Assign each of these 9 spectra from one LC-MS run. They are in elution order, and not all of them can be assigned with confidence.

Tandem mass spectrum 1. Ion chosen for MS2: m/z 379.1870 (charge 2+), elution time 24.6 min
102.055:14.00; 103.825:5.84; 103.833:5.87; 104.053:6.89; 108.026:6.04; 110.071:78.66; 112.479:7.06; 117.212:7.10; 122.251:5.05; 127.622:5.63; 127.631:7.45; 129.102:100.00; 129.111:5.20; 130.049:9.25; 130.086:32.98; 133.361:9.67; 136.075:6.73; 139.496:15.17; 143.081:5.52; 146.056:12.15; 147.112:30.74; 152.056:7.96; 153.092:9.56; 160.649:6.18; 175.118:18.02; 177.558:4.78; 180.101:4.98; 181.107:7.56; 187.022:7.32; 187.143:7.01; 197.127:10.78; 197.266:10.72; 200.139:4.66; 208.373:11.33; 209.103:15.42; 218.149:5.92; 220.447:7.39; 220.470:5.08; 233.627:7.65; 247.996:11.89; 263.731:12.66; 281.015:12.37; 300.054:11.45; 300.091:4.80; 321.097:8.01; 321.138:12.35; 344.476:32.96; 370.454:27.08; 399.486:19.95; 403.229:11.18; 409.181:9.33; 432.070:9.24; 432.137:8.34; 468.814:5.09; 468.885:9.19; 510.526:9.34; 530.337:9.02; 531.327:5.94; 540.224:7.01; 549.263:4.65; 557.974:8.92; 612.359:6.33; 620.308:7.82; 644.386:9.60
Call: HAAEMAK, very likely, 95%
Annotated peaks:
147.112 y1
218.149 y2
549.263 y5
620.308 y6
209.103 b2
409.181 b4
540.224 b5
129.102 y1-H2O
130.086 y1-NH3
200.139 y2-H2O
181.107 a2
102.055 Imm-E
104.053 Imm-M
110.071 Imm-H

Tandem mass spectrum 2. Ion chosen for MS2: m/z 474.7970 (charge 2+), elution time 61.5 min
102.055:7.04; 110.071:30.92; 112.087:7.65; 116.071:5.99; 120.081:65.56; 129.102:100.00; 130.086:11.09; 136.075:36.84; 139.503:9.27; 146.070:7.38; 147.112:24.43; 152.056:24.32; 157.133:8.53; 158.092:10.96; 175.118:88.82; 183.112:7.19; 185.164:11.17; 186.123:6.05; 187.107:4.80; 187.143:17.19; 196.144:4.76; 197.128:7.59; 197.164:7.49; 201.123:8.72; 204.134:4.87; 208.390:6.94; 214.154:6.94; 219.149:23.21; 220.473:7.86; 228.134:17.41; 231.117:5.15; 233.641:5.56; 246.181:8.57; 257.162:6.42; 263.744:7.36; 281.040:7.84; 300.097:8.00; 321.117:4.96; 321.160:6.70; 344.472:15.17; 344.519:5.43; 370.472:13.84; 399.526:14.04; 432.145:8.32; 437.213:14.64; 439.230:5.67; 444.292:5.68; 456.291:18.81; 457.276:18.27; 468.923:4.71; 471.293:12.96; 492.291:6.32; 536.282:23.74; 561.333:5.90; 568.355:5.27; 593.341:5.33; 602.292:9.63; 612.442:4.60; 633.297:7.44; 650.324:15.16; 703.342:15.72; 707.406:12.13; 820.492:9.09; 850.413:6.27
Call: KLAASIAFK, likely, 75%; alternatively something unlisted, long shot, 25%
Annotated peaks:
147.112 y1
707.406 y7
820.492 y8
471.293 b5
129.102 y1-H2O
130.086 y1-NH3
120.081 Imm-F

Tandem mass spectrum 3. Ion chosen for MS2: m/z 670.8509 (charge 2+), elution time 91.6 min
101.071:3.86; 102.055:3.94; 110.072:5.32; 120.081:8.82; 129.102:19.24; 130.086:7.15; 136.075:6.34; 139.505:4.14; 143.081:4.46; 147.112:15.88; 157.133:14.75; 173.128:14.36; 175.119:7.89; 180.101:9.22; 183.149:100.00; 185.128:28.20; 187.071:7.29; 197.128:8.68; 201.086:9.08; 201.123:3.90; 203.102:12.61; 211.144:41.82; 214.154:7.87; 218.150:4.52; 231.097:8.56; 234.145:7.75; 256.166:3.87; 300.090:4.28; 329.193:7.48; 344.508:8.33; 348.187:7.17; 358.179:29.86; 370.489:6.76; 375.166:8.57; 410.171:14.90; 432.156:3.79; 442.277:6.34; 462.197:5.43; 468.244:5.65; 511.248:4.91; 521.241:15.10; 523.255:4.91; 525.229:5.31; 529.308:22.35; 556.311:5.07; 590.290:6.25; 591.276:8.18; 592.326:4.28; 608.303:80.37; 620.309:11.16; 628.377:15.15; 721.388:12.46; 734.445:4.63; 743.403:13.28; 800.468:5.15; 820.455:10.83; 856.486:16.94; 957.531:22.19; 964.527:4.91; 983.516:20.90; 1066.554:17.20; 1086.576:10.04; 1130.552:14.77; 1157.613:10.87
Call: PIM[Oxidation]YVLPYNSK, near certain, 99%
Annotated peaks:
147.112 y1
234.145 y2
348.187 y3
511.248 y4
608.303 y5
721.388 y6
820.455 y7
983.516 y8
1130.552 y9
211.144 b2
358.179 b3
521.241 b4
620.309 b5
129.102 y1-H2O
130.086 y1-NH3
590.290 y5-H2O
591.276 y5-NH3
1066.554 y9-CH4SO
556.311 b5-CH4SO
183.149 a2
375.166 int PYN
410.171 int M[Oxidation]YV
462.197 int PYNS
523.255 int IM[Oxidation]YV
136.075 Imm-Y

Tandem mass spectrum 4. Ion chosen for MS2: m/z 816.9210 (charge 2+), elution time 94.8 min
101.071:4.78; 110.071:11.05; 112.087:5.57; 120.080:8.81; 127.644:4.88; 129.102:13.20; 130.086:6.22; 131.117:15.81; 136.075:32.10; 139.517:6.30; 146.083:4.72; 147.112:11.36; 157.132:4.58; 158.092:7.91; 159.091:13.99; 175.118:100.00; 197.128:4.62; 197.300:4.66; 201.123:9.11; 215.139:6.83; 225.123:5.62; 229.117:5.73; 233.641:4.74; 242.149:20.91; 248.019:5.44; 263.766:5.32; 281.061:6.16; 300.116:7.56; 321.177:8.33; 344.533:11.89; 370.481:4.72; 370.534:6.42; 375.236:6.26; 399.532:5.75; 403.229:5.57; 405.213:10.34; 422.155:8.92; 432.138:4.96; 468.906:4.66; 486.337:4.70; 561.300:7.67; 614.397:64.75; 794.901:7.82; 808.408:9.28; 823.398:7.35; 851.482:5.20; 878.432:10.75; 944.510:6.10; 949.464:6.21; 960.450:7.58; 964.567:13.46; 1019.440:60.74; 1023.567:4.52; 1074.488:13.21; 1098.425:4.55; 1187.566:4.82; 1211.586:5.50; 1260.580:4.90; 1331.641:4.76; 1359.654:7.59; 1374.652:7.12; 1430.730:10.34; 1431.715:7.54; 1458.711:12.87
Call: LQYYVNTDQLVVR + a sodium ion in place of a proton (+21.982 Da) (site open), very likely, 90%
Annotated peaks:
175.118 y1
486.337 y4
614.397 y5
242.149 b2
405.213 b3
1019.440 b8
1260.580 b10
1359.654 b11
1458.711 b12
158.092 y1-NH3
949.464 y8-NH3
1211.586 y10-NH3
1374.652 y11-NH3
225.123 b2-NH3
1430.730 a12
808.408 p-NH3^2
101.071 Imm-Q
112.087 Imm-R-NH3
136.075 Imm-Y

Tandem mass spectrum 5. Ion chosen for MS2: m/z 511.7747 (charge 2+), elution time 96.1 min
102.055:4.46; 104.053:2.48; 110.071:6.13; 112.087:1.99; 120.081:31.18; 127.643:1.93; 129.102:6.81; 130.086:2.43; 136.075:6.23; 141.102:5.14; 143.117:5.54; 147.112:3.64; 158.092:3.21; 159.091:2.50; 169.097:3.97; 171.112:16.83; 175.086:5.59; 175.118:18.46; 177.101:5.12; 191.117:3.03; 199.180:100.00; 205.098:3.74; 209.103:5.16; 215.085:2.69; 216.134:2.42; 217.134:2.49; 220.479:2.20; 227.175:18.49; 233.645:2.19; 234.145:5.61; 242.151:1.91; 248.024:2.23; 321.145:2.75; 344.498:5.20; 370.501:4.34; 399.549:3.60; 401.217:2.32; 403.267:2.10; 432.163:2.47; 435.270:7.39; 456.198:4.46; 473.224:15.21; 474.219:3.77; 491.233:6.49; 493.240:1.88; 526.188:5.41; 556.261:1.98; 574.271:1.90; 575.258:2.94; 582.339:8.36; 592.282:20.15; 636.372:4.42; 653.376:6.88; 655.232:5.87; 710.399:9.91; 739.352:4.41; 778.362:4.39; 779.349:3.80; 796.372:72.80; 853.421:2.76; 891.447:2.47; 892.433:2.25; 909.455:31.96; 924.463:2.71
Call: ILGFTW[Oxidation]NR, likely, 75%; alternatively something unlisted, long shot, 25%
Annotated peaks:
175.118 y1
491.233 y3
592.282 y4
739.352 y5
796.372 y6
909.455 y7
227.175 b2
158.092 y1-NH3
473.224 y3-H2O
574.271 y4-H2O
575.258 y4-NH3
778.362 y6-H2O
779.349 y6-NH3
891.447 y7-H2O
892.433 y7-NH3
199.180 a2
143.117 int LG-CO
171.112 int LG
177.101 int GF-CO
205.098 int GF
112.087 Imm-R-NH3
120.081 Imm-F
159.091 Imm-W

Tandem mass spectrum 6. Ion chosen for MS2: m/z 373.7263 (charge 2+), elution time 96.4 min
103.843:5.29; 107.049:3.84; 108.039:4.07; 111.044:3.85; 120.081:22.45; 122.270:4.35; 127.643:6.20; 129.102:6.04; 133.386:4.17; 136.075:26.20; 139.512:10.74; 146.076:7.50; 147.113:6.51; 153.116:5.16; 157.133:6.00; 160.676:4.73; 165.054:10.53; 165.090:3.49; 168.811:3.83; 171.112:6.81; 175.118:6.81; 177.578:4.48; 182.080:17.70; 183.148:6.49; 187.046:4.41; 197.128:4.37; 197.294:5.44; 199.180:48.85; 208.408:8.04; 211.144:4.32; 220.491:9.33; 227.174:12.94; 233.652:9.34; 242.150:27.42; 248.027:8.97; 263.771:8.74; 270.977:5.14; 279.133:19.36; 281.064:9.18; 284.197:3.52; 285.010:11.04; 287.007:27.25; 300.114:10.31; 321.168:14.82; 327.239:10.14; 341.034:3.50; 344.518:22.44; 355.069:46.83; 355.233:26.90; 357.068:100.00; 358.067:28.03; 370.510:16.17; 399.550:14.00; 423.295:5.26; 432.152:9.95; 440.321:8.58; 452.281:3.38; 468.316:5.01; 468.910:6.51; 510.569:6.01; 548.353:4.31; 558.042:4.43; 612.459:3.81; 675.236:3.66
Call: IIGALPY, toss-up, 55%; alternatively something unlisted, toss-up, 45%
Annotated peaks:
182.080 y1
279.133 y2
227.174 b2
284.197 b3
355.233 b4
468.316 b5
199.180 a2
327.239 a4
440.321 a5
242.150 int IGA
136.075 Imm-Y

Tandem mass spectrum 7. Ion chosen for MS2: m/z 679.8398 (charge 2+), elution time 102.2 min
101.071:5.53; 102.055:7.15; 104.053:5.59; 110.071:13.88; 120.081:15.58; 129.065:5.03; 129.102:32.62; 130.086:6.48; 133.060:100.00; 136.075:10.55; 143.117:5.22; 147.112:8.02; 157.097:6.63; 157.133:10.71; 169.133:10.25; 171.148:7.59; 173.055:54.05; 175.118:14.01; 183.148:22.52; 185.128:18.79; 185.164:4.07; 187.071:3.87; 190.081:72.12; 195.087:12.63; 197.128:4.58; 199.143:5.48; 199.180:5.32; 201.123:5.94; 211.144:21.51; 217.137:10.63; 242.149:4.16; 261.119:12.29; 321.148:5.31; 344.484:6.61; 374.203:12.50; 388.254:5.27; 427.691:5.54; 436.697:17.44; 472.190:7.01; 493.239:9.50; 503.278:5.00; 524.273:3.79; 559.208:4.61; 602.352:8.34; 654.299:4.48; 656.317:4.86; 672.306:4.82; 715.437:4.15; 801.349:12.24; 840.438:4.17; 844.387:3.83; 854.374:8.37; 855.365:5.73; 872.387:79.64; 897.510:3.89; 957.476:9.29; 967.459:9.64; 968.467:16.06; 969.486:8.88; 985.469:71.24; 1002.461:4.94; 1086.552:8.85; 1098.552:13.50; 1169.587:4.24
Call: GHNYSLEALLAGN, near certain, 99%
Annotated peaks:
133.060 y1
190.081 y2
261.119 y3
374.203 y4
195.087 b2
472.190 b4
672.306 b6
801.349 b7
872.387 b8
436.697 b8^2
985.469 b9
493.239 b9^2
1098.552 b10
1169.587 b11
173.055 y2-NH3
654.299 b6-H2O
854.374 b8-H2O
855.365 b8-NH3
427.691 b8-H2O^2
967.459 b9-H2O
844.387 a8
957.476 a9
101.071 int AG-CO
129.065 int AG
157.133 int AL-CO
185.128 int AL
201.123 int SL
242.149 int LAG
102.055 Imm-E
110.071 Imm-H
136.075 Imm-Y

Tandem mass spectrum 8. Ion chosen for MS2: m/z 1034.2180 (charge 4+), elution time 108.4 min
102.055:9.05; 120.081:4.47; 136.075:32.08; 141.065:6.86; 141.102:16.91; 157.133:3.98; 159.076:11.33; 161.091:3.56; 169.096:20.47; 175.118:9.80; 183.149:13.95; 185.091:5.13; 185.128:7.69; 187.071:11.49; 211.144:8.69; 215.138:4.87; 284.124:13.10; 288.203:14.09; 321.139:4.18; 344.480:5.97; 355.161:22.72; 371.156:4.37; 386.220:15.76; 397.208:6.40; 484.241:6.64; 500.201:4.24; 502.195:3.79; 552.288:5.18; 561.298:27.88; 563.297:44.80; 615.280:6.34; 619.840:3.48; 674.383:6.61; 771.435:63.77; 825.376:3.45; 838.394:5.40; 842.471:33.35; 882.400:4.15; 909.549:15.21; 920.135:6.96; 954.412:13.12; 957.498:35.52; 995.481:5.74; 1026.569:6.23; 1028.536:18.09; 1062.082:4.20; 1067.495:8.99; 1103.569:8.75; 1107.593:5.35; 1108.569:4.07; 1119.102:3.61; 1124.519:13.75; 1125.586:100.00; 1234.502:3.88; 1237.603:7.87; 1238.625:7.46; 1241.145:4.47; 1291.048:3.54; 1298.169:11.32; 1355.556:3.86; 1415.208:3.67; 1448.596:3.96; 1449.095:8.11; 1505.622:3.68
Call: GEPSEGMLC[Glutathione]SFSELGISDDHSGIIELPADAPIGTDIR, long shot, 30%; alternatively something unlisted, likely, 70%
Annotated peaks:
175.118 y1
288.203 y2
561.298 y5
674.383 y6
771.435 y7
386.220 y7^2
842.471 y8
957.498 y9
1028.536 y10
1125.586 y11
563.297 y11^2
619.840 y12^2
187.071 b2
284.124 b3
371.156 b4
500.201 b5
1448.596 b25^2
1108.569 y11-NH3
159.076 a2
141.102 int PA-CO
169.096 int PA
183.149 int LP-CO
185.091 int PS
211.144 int LP
355.161 int PADA
397.208 int LPAD
484.241 int PIGTD
502.195 int PSEGM
615.280 int PSEGML
102.055 Imm-E
120.081 Imm-F
1449.095 b25^2+i

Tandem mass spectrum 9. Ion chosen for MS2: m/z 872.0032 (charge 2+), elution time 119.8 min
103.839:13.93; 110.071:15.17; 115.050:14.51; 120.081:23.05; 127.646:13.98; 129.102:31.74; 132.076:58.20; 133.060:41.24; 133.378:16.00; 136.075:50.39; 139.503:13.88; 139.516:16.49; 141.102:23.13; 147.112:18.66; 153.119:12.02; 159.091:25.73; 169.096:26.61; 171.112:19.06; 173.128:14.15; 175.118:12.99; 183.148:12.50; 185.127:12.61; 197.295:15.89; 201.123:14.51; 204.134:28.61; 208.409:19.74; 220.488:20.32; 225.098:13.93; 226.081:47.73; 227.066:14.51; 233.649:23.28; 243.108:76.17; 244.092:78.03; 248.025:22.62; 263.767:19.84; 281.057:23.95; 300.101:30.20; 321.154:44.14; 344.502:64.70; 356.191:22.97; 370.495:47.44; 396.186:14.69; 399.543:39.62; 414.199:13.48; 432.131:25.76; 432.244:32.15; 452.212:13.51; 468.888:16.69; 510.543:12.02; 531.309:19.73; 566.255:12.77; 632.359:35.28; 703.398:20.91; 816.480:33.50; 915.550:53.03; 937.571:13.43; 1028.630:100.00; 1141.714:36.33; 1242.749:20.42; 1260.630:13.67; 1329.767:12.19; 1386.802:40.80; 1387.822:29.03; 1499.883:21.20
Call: NQLGSTIIVLATVVEGK via the M+1 peak, very likely, 85%; alternatively something unlisted, long shot, 15%
Annotated peaks:
147.112 y1
204.134 y2
432.244 y4
531.309 y5
632.359 y6
703.398 y7
816.480 y8
915.550 y9
1028.630 y10
1141.714 y11
1242.749 y12
1386.802 y14
1499.883 y15
243.108 b2
356.191 b3
129.102 y1-H2O
225.098 b2-H2O
226.081 b2-NH3
396.186 b4-NH3

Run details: Sample conditions: material: cell-free expression reaction (PURE system); time: 16 h at 37 °C; extract: tryptic digest. Enzymatic digestion was performed using trypsin. The spectra were recorded on Q Exactive.